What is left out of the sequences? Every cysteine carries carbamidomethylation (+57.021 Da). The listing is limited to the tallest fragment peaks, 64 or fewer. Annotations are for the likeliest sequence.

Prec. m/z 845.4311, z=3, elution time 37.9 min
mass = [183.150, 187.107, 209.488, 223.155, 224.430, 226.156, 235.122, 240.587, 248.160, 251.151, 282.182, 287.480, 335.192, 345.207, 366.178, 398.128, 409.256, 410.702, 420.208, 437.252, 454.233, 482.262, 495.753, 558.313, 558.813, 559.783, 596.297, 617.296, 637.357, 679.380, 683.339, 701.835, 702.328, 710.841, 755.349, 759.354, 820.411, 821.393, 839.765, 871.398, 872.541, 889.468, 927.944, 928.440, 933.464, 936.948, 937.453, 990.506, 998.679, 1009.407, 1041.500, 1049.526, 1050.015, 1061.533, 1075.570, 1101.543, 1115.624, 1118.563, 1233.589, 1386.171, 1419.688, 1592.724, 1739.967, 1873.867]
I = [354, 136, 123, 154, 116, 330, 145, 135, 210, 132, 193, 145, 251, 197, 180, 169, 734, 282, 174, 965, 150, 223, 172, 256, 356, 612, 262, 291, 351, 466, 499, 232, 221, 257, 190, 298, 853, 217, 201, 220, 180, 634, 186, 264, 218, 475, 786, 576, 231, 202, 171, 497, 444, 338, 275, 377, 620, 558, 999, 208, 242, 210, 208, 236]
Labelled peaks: {"248.160": "y2 +TK", "335.192": "y3 +S", "482.262": "y4 +F", "596.297": "y5 +N", "683.339": "y6 +S", "820.411": "y7 +H", "410.702": "y7^2", "933.464": "y8 +L", "990.506": "y9 +G", "495.753": "y9^2", "1061.533": "y10 +A", "1118.563": "y11 +G", "559.783": "y11^2", "1233.589": "y12 +N(+0.98)", "617.296": "y12^2", "1419.688": "y13 +W", "936.948": "y18^2", "1049.526": "y20^2 +PK", "187.107": "b2 +VS", "437.252": "b4 +LH", "872.541": "b8", "1115.624": "b11 +AGD", "558.313": "b11^2", "1101.543": "y11-17", "701.835": "y13-17^2", "927.944": "y18-18^2", "928.440": "y18-17^2", "282.182": "b3-18", "409.256": "a4", "839.765": "parent-17^3", "223.155": "LH-28 internal", "226.156": "PK internal", "235.122": "HP internal", "251.151": "LH internal", "454.233": "PIAGD internal", "937.453": "y18^2 M+1"}
Possible peptides:
* VSLHPKPIAGDWN(+0.98)GAGLHSNFSTK - 99%
Modifications: deamidation on N13
Chemical formula: C114H172N32O34
Calculated mass: 2533.2714 Da
Precursor error: +0.0 ppm
Share of listed intensity explained: 66%
Cleavages seen: 16 of 23
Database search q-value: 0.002
Order not fixed by the main ion series: V1-S2, L3-H4, P5-K6, P7-I8, A9-D11, T23-K24

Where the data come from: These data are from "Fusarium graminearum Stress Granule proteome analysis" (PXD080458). Organism(s): Fusarium graminearum. Sample conditions: extract: stress granule-enriched fraction. For digestion, trypsin was used. Instrument of acquisition: Q Exactive.